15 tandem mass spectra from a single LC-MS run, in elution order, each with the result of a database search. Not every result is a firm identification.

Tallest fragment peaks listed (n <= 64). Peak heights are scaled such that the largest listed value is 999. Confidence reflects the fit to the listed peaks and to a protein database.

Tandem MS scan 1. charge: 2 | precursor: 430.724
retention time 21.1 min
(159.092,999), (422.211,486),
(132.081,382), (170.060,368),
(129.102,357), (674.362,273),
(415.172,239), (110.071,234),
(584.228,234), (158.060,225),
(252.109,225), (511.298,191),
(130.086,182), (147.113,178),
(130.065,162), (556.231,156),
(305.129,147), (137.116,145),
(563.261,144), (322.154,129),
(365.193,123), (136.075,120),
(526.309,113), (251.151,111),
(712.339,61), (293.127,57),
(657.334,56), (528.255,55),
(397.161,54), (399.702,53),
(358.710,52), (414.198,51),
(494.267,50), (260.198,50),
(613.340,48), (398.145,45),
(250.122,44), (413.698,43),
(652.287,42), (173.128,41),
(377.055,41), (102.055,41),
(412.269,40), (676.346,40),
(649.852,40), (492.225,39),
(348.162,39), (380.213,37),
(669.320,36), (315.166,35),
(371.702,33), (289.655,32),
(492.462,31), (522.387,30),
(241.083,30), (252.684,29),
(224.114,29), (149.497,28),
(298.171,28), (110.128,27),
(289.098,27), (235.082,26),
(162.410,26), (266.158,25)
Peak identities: y_1 +K 147.113; y_2 +I 260.198; y_4 +NH 511.298; y_5 +Y 674.362; y_1-H2O 129.102; y_1-NH3 130.086; y_4-NH3 494.267; y_5-NH3 657.334; b_4-NH3 584.228; a_2 322.154; parent-NH3^2 422.211; internal-NH-CO 224.114; internal-HI 251.151; internal-NH 252.109; internal-NHI 365.193; internal-YNH 415.172; internal-YNHI 528.255; immonium H 110.071; immonium Y 136.075; immonium W 159.092
Candidates, best first:
1. WYNHIK (90%)
Explained intensity: 57% | Protein's organism: Homo sapiens

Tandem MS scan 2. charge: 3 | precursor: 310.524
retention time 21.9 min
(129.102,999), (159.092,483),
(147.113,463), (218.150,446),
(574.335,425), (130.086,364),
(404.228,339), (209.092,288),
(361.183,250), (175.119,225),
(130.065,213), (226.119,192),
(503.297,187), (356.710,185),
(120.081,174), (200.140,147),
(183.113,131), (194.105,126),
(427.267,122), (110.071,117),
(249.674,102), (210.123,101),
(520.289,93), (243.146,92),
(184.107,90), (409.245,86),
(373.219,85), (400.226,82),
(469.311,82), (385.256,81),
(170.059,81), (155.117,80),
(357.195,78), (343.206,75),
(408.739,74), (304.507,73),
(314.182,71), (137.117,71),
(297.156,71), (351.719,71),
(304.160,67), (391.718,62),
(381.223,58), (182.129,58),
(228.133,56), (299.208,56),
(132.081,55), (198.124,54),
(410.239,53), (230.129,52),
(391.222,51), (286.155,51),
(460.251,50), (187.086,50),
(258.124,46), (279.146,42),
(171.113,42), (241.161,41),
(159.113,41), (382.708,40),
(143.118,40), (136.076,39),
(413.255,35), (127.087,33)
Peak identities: y_1 +K 147.113; y_2 +A 218.150; y_3 +W 404.228; y_4 +V 503.297; y_5 +A 574.335; y_6^2 +K 351.719; y_7^2 +N 408.739; b_2 +LN 228.133; b_4 +KA 427.267; b_6^2 +VW 356.710; y_1-H2O 129.102; y_1-NH3 130.086; y_3-NH3^2 194.105; y_6-NH3^2 343.206; y_7-NH3^2 400.226; b_2-H2O 210.123; b_4-NH3 410.239; a_2 200.140; internal-AV-CO 143.118; internal-AV 171.113; internal-WA-CO 230.129; internal-NK 243.146; internal-WA 258.124; internal-VW 286.155; internal-KAV 299.208; internal-NKA 314.182; internal-AVW 357.195; immonium W 159.092
Candidates, best first:
1. LNKAVWAK (99%)
Explained intensity: 61% | Protein's organism: Homo sapiens

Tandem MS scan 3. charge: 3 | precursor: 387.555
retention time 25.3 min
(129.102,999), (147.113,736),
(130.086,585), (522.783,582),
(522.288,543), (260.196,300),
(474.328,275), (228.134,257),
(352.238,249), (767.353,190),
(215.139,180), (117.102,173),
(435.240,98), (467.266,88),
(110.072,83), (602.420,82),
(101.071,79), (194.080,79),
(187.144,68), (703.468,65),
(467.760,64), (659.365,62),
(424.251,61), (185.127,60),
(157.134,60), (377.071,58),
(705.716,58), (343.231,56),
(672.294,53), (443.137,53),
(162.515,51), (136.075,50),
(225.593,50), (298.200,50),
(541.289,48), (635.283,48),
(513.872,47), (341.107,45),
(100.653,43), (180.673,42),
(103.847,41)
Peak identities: y_1 +K 147.113; y_2 +I 260.196; y_3^2 +L 187.144; y_4 +T 474.328; y_5 +K 602.420; y_6 +T 703.468; y_6^2 352.238; y_8^2 +DD 467.266; b_2 +VQ 228.134; y_1-H2O 129.102; y_1-NH3 130.086; y_6-H2O^2 343.231; y_9-H2O^2 522.288; y_9-NH3^2 522.783; internal-TL 215.139; immonium Q 101.071
Candidates, best first:
1. VQDDTKTLIK (99%)
Explained intensity: 76% | Protein's organism: Homo sapiens

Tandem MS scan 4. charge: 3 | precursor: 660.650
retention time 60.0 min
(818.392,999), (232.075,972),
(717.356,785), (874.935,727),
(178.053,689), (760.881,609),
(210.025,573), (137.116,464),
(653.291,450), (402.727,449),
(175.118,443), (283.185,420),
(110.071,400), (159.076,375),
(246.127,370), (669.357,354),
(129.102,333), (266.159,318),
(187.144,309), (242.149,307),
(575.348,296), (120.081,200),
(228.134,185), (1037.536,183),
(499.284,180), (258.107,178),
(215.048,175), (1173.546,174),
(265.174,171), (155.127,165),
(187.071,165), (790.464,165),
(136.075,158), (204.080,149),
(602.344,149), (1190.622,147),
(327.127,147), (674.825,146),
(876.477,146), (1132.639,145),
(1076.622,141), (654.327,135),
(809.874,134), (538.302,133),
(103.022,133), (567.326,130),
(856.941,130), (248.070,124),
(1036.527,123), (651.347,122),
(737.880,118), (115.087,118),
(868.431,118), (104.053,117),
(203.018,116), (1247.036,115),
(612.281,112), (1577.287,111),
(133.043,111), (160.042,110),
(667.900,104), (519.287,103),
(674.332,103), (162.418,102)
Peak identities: y_1 +R 175.118; y_5 575.348; y_7 +SK 790.464; y_10^2 +GDL 538.302; y_11 +D 1190.622; y_13^2 +NE 717.356; y_14^2 +S 760.881; y_15^2 +D 818.392; y_16^2 +I 874.935; b_2 +AC(cam) 232.075; y_12-H2O^2 651.347; y_15-NH3^2 809.874; a_2 204.080; immonium C(cam) 133.043
Candidates, best first:
1. AC(cam)IDSNEDGDLSKSTVLR (99%)
Explained intensity: 35% | Protein's organism: Homo sapiens

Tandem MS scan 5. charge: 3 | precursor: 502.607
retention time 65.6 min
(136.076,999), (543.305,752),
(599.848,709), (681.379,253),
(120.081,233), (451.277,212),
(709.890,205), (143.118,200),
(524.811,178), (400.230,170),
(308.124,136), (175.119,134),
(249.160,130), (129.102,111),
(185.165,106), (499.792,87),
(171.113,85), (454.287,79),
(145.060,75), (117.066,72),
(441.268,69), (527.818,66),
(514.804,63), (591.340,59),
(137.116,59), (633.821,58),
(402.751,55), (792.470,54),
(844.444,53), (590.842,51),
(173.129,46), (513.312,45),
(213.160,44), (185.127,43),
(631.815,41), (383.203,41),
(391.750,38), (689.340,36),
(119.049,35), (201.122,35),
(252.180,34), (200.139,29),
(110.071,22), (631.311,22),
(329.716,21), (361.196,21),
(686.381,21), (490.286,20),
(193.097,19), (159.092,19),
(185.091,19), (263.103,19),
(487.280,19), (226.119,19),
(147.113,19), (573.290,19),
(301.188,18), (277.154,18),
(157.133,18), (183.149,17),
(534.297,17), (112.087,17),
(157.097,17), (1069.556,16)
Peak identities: y_1 +R 175.119; y_3 +PQ 400.230; y_4 +I 513.312; y_6^2 +RL 391.750; y_8^2 +SE 499.792; y_9^2 +S 543.305; y_10^2 +L 599.848; y_11^2 +Y 681.379; y_12^2 +G 709.890; b_2 +SG 145.060; b_3 +Y 308.124; y_3-NH3 383.203; y_9-H2O^2 534.297; y_10-H2O^2 590.842; y_10-NH3^2 591.340; a_2 117.066; internal-LS-CO 173.129; internal-LS 201.122; internal-PQ 226.119; internal-YL-CO 249.160; internal-YL 277.154; immonium R-NH3 112.087; immonium Y 136.076
Candidates, best first:
1. SGYLSSERLIPQR (99%)
Explained intensity: 64% | Protein's organism: Homo sapiens

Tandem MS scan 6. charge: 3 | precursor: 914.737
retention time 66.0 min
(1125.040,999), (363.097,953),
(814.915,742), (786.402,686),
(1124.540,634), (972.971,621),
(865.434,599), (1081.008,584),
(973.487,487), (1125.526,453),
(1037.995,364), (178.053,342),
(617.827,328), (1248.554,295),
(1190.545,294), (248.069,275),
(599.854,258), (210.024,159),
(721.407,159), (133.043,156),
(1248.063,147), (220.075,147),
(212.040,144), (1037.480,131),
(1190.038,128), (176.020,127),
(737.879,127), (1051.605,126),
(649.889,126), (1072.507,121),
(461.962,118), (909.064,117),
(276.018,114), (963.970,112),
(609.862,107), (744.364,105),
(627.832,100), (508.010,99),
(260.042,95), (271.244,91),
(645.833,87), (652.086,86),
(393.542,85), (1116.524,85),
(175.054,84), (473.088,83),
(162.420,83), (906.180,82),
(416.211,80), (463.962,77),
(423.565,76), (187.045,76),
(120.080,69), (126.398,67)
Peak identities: y_11^2 645.833; y_13^2 +PS 737.879; y_14^2 +P 786.402; y_15^2 +G 814.915; y_16^2 +T 865.434; y_18^2 +NT 972.971; y_20^2 +SE 1081.008; y_21^2 +S 1124.540; y_22^2 +M 1190.038; b_2 +C(cam)S 248.069; b_3 +D 363.097; y_18-H2O^2 963.970; y_20-NH3^2 1072.507; a_1 133.043; a_2 220.075; y_21^2+i 1125.040; y_22^2+i 1190.545
Candidates, best first:
1. C(cam)SDMSSENTTGPPSSMDRVNTALQR as its M+1 isotope (85%)
Explained intensity: 56% | Protein's organism: Homo sapiens

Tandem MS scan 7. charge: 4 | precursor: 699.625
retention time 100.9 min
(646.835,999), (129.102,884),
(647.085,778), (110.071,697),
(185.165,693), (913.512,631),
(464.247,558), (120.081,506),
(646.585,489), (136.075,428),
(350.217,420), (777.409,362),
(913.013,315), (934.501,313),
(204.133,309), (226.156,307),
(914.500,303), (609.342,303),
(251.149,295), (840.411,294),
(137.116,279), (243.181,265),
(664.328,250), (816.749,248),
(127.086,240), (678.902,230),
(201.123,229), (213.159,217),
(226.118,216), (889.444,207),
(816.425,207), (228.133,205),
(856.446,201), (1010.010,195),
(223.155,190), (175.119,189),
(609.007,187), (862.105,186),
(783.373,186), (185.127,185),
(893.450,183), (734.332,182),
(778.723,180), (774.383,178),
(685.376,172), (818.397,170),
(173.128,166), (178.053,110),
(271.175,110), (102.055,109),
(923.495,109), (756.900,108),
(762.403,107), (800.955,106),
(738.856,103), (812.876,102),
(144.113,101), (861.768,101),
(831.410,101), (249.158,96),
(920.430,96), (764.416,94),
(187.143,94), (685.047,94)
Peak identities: y_2 +GK 204.133; y_4 +PY 464.247; y_6 +AE 664.328; y_7 +L 777.409; y_19^2 1010.010; y_24^3 861.768; y_24^4 646.585; b_2 +VI 213.159; b_3 +H 350.217; b_17^2 889.444; y_1-H2O 129.102; a_2 185.165; immonium E 102.055; immonium H 110.071; immonium Y 136.075; y_24^4+i 646.835; y_24^4+2i 647.085; y_24^3+i 862.105
Candidates, best first:
1. VIHLSNLPHSGYSDSAVLKLAEPYGK (90%)
Explained intensity: 46% | Protein's organism: Homo sapiens

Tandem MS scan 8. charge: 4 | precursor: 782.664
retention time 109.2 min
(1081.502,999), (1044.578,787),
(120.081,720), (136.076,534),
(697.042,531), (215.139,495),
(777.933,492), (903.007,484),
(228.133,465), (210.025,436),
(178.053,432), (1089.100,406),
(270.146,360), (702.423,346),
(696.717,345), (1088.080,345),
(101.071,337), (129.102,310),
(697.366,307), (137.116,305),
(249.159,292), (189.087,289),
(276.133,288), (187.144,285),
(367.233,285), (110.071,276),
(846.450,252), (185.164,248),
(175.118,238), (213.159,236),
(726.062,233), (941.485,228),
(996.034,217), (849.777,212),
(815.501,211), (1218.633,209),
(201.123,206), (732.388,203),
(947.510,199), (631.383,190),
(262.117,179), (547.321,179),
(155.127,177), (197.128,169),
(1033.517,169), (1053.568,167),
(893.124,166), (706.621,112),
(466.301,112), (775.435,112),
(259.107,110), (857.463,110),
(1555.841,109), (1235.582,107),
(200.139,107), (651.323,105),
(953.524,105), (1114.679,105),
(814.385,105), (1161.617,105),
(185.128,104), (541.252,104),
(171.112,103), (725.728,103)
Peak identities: y_1 +R 175.118; y_5 631.383; y_6 +A 702.423; y_7 +L 815.501; y_14^2 777.933; y_15^2 +H 846.450; y_18^2 +TVV 996.034; y_19^2 +P 1044.578; y_19^3 696.717; y_20^2 +S 1088.080; y_20^3 725.728; y_21^2 +F 1161.617; y_22^2 +N 1218.633; b_2 +TS 189.087; b_3-H2O 270.146; b_19-NH3^2 1033.517; immonium Q 101.071; immonium H 110.071; immonium F 120.081; y_20^3+i 726.062
Candidates, best first:
1. TSVQFQNFSPTVVHPGDLQTQLAVQTKR as its M+1 isotope (90%)
Explained intensity: 36% | Protein's organism: Homo sapiens

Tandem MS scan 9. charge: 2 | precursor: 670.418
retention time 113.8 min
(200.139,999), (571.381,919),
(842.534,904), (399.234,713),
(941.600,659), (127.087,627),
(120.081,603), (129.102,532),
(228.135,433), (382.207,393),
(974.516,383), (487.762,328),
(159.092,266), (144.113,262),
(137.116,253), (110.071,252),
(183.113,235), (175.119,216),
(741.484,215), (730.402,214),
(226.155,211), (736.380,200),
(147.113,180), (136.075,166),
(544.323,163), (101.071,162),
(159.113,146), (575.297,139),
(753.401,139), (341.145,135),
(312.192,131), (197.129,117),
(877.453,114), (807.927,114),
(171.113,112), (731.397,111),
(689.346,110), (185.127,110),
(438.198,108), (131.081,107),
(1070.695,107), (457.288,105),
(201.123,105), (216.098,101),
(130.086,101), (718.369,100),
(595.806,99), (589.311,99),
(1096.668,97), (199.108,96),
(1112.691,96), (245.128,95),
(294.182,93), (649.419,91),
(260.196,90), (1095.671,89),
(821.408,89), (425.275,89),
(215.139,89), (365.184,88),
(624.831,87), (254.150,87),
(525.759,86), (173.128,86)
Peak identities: y_1 +K 147.113; y_2 +L 260.196; y_5 +PTL 571.381; y_7 +AV 741.484; y_8 +T 842.534; y_9 +V 941.600; y_10 +K(carb) 1112.691; b_2 +NL 228.135; b_3 +K(carb) 399.234; y_1-H2O 129.102; y_1-NH3 130.086; y_10-NH3 1095.671; b_3-NH3 382.207; a_2 200.139; internal-AV 171.113; internal-VT-CO 173.128; internal-VT-H2O 183.113; internal-VP 197.129; internal-PT 199.108; internal-VT 201.123; internal-TL 215.139; internal-PTL-H2O 294.182; internal-PTL 312.192; internal-PTLL 425.275; y_10-NH3+i 1096.668
Candidates, best first:
1. NLK(carb)VTAVPTLLK (98%)
Explained intensity: 52% | Protein's organism: Homo sapiens

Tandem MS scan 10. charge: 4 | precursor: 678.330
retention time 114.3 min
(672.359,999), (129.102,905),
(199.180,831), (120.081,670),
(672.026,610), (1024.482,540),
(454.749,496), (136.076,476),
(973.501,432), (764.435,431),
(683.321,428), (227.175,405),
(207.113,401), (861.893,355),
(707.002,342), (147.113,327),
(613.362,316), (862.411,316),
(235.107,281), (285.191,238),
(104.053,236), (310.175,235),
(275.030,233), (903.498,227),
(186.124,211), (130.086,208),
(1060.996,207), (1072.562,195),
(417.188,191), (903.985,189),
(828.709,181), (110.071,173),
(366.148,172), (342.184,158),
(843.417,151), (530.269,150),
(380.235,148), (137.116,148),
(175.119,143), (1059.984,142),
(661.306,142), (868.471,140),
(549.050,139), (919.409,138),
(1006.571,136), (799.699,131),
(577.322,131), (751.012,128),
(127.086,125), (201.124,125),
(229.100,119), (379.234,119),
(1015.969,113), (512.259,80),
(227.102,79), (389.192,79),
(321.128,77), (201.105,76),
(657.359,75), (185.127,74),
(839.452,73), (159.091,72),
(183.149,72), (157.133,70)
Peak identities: y_1 +R 175.119; y_7^2 454.749; y_8^2 +D 512.259; y_14^2 861.893; y_15^2 +D 919.409; y_17^2 +PI 1024.482; y_17^3 683.321; y_18^2 +A 1059.984; y_18^3 707.002; y_20^3 +FM 799.699; y_21^3 +S 828.709; b_2 +LL 227.175; y_17-NH3^2 1015.969; a_2 199.180; internal-SFM 366.148; immonium M 104.053; immonium H 110.071; immonium F 120.081; immonium Y 136.076
Candidates, best first:
1. LLSFMAPIDHTTMNDDARTELYR (90%)
Explained intensity: 38% | Protein's organism: Homo sapiens

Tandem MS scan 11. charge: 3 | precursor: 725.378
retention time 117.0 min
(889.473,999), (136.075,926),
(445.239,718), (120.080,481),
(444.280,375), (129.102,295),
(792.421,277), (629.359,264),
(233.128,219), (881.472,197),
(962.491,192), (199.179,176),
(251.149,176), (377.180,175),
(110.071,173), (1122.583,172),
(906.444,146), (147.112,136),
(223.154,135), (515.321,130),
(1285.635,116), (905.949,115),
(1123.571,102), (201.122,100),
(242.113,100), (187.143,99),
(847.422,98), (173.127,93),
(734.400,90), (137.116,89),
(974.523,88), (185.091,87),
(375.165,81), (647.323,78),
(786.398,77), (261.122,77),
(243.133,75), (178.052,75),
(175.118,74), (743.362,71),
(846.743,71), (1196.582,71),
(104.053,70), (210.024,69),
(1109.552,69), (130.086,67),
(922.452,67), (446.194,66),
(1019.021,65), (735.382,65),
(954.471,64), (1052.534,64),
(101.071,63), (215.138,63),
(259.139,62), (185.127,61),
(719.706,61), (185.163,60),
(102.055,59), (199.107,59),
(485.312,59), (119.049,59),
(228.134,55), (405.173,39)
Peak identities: y_1 +K 147.112; y_4 +PTV 444.280; y_5 +A 515.321; y_6 +N 629.359; y_7 +Y 792.421; y_8 +P 889.473; y_8^2 445.239; y_9 +Y 1052.534; y_10 +G 1109.552; y_11 +S 1196.582; y_12^2 +P 647.323; b_6 734.400; b_7 +F 881.472; b_10 +PSG 1122.583; b_11 +Y 1285.635; y_1-H2O 129.102; y_1-NH3 130.086; parent-NH3^3 719.706; internal-LS-CO 173.127; internal-PS 185.091; internal-PT 199.107; internal-LS 201.122; internal-LE-CO 215.138; internal-YP-CO 233.128; internal-PSG 242.113; internal-LE 243.133; internal-YP 261.122; internal-PYN 375.165; internal-PSGY 405.173; immonium E 102.055; immonium F 120.080; immonium Y 136.075
Candidates, best first:
1. YKLSLEFPSGYPYNAPTVK (99%)
Explained intensity: 69% | Protein's organism: Homo sapiens

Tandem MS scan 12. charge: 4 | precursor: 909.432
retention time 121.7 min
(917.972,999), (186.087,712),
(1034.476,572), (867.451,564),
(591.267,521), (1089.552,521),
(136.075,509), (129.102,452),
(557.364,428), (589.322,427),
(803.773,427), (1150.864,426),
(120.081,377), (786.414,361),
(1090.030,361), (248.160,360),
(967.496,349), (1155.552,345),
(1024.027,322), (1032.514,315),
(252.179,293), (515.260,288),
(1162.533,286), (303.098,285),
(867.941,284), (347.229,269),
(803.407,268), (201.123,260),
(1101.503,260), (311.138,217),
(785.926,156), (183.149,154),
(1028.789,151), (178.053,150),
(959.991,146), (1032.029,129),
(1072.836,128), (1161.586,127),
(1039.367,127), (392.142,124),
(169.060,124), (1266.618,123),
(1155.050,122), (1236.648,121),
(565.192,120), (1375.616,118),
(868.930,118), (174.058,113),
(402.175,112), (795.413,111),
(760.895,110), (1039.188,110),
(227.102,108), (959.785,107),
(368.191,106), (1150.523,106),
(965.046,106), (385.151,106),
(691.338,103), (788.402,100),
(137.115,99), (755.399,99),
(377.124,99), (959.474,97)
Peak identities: y_2 +TK 248.160; y_3 +V 347.229; y_5 +PI 557.364; y_14^2 785.926; y_15^2 +Y 867.451; y_16^2 +T 917.972; y_17^2 +V 967.496; y_18^2 +E 1032.029; y_19^2 +D 1089.552; y_20^2 +M 1155.050; y_26^3 1034.476; b_2 +AN 186.087; b_10 1162.533; y_1-H2O 129.102; b_2-NH3 169.060; b_4-H2O 402.175; b_5-H2O 515.260; internal-SL 201.123; internal-PE 227.102; immonium F 120.081; immonium Y 136.075; y_20^2+i 1155.552
Candidates, best first:
1. ANFSLPEKC(cam)DYMDEVTYGELEKEEAQPIVTK as its M+1 isotope (90%)
Explained intensity: 50% | Protein's organism: Homo sapiens

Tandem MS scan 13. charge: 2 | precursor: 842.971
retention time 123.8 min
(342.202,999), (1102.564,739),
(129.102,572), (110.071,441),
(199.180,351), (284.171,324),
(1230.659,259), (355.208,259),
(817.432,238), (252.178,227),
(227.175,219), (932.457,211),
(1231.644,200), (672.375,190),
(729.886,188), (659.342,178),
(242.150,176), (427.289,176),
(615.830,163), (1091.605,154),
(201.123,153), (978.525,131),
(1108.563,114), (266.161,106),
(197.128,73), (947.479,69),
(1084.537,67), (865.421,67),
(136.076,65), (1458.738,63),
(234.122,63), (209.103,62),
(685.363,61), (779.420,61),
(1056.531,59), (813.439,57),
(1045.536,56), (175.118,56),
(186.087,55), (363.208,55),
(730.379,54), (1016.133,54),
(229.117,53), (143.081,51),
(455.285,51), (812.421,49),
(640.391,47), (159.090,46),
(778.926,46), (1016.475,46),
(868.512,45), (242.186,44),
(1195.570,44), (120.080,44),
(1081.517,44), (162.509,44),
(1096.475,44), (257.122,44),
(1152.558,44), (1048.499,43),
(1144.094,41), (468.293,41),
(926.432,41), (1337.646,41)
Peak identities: y_2 +HK 284.171; y_3 +A 355.208; y_4 +L 468.293; y_6 +YW 817.432; y_7 +D 932.457; y_8 +I 1045.536; y_9 +G 1102.564; y_10 +K 1230.659; y_10^2 615.830; y_11^2 +I 672.375; y_12^2 +D 729.886; b_2 +IL 227.175; b_3 +D 342.202; b_4 +I 455.285; b_8 868.512; y_1-H2O 129.102; y_2-H2O 266.161; a_2 199.180; a_4 427.289; internal-LD-CO 201.123; internal-AH 209.103; internal-LD 229.117; internal-IK 242.186; immonium H 110.071; immonium Y 136.076; immonium W 159.090
Candidates, best first:
1. ILDIKGIDYWLAHK (99%)
Explained intensity: 68% | Protein's organism: Homo sapiens

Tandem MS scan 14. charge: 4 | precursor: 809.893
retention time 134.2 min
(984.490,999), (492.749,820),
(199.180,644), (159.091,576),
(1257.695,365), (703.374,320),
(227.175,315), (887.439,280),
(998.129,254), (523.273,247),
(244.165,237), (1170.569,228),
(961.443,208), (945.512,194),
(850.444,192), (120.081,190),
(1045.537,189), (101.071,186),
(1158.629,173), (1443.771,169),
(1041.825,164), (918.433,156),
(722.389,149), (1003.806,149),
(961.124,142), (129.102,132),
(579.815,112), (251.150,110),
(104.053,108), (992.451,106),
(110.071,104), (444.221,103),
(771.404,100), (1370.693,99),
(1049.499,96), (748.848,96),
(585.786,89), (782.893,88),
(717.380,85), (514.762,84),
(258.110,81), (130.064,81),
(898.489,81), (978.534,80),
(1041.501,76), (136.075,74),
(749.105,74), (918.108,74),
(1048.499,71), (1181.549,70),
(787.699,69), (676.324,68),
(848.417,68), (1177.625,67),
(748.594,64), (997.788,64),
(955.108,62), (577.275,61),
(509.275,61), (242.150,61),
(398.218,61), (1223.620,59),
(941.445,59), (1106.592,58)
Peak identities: y_2 +PK 244.165; y_6 703.374; y_7 +F 850.444; y_8 +K 978.534; y_9 +Q 1106.592; y_10 +A 1177.625; y_13^2 +ANA 717.380; y_14^2 +M 782.893; y_15^2 +M 848.417; y_17^2 +DA 941.445; y_19^2 +VD 1048.499; y_21^3 +HQ 787.699; y_24^3 +YVE 918.108; y_25^3 +E 961.124; y_26^3 +Q 1003.806; y_27^3 +L 1041.501; b_2 +IL 227.175; b_26^3 998.129; y_1-H2O 129.102; a_2 199.180; immonium Q 101.071; immonium M 104.053; immonium H 110.071; immonium F 120.081; immonium Y 136.075
Candidates, best first:
1. ILQEYVEHQVDDAMMANAAQKFPFNTPK as its M+1 isotope (80%)
2. ILQEYVEHQ(deam)VDDAMMANAAQKFPFNTPK (10%)
Protein's organism: Homo sapiens

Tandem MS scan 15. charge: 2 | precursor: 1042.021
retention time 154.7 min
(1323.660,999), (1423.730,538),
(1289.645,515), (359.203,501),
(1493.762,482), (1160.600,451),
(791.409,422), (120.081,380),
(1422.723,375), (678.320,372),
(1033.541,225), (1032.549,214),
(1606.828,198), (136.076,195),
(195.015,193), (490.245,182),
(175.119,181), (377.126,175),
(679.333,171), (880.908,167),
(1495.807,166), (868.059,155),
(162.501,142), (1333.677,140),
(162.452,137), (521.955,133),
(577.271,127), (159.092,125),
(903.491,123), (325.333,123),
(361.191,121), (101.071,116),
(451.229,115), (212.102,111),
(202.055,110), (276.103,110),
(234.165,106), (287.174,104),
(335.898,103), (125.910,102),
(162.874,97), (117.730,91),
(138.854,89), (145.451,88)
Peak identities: y_1 +R 175.119; y_3 +PS 359.203; y_4 +M 490.245; y_5 +S 577.271; y_6 +T 678.320; y_7 +L 791.409; y_9 +QI 1032.549; y_10 +Q 1160.600; y_11 +Y 1323.660; y_12 +V 1422.723; y_13 +A 1493.762; y_14 +L 1606.828; immonium Q 101.071; immonium Y 136.076; y_12+i 1423.730
Candidates, best first:
1. MDQTLAVYQQILTSMPSR as its M+1 isotope (90%)
Explained intensity: 55% | Protein's organism: Homo sapiens

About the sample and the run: The specimen is from Homo sapiens. UPS1 standard protein mixture spiked at 100, 300 or 600 fmol; shotgun LC-MS/MS on a Q Exactive. Sample conditions: material: UPS1 protein standard spike-in; dose: 600 fmol UPS1; method: Q Exactive shotgun LC-MS/MS. The protein sample was treated with trypsin for digestion. Fragmented by HCD.